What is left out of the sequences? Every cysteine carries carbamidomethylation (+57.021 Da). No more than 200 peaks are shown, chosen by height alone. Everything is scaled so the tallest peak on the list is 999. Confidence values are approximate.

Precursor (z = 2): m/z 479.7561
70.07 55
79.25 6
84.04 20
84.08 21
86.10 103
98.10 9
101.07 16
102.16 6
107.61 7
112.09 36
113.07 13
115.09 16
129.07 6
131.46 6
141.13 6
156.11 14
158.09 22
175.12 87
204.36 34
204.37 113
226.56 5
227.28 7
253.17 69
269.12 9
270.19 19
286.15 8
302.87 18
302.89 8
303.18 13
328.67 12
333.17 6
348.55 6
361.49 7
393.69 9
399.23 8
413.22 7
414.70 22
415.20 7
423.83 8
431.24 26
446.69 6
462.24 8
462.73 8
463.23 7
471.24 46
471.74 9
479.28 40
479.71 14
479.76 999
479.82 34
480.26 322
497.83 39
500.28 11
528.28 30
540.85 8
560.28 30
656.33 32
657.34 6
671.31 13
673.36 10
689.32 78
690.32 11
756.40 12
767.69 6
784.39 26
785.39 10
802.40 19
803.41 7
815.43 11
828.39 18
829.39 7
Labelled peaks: 175.12 = y1 +R, 303.18 = y2 +Q, 431.24 = y3 +Q, 560.28 = y4 +E, 689.32 = y5 +E, 270.19 = b2 +LR, 399.23 = b3 +E, 528.28 = b4 +E, 656.33 = b5 +Q, 328.67 = b5²⁺, 784.39 = b6 +Q, 158.09 = y1-NH3, 286.15 = y2-NH3, 413.22 = y3-H2O, 671.31 = y5-H2O, 828.39 = y6-NH3, 414.70 = y6-NH3²⁺, 253.17 = b2-NH3, 500.28 = a4, 756.40 = a6, 471.24 = precursor-NH3²⁺, 479.76 = precursor²⁺, 84.04 = imm(E-H2O), 86.10 = imm(L/I), 101.07 = imm(Q), 112.09 = imm(R-NH3), 415.20 = y6-NH3²⁺ 13C, 471.74 = precursor-NH3²⁺ 13C, 480.26 = precursor²⁺ 13C, 657.34 = b5 13C, 690.32 = y5 13C, 785.39 = b6 13C, 829.39 = y6-NH3 13C
Possible sequences: {"LREEQQR": "98%"}
Modified residues: none
Elemental formula: C38H67N15O14
Calculated monoisotopic mass: 957.4992 Da
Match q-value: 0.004
Neutral mass: 957.498 Da
Cleavage: one end was not made by the enzyme

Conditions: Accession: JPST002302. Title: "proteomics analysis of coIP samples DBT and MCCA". The specimen is from Mus musculus. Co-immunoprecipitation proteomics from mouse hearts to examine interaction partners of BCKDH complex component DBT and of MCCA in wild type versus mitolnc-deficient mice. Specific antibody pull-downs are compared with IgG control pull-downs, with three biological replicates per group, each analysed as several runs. Recorded for this sample: treatment: IgG control pull-down. Digestion enzyme: trypsin. Data were collected with HCD fragmentation on Q Exactive.